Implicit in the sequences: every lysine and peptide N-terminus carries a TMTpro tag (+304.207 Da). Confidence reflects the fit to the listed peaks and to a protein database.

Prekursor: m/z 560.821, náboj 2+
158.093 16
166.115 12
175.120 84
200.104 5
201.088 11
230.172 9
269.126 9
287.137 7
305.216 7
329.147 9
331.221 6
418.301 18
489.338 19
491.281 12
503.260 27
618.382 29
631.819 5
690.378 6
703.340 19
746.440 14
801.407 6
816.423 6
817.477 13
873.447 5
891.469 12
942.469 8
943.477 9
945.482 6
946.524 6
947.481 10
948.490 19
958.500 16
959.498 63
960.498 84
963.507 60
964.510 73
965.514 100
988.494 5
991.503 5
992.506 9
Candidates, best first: {"LAEQAER": "99%"}
Modifications: only the fixed ones; Elemental formula: C41[13C]7H82N12[15N]2O16; Intensity explained: 32%; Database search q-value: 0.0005; Measured neutral mass: 1119.627 Da; Stretches of unproven order: none
Matched peaks: 175.120 [y1], 503.260 [y4], 703.340 [y6], 418.301 [b1], 489.338 [b2], 618.382 [b3], 746.440 [b4], 817.477 [b5], 946.524 [b6], 158.093 [y1-NH3], 287.137 [y2-NH3], 329.147 [internal AEQ], 305.216 [cleaved tag]

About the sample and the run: The sample was taken from Mus musculus. The study examines how protein solubility changes in the mouse hippocampus during aging, profiling soluble and insoluble protein fractions. Samples from different ages and fractions were labelled with 18-plex TMT, pooled, and fractionated by basic pH reverse phase chromatography, so each run holds all conditions. Sample conditions: run type: fraction series; material: hippocampus; fraction: 27. The protein sample was treated with trypsin for digestion. Instrument used: Orbitrap Exploris 480. Fragmentation used: HCD.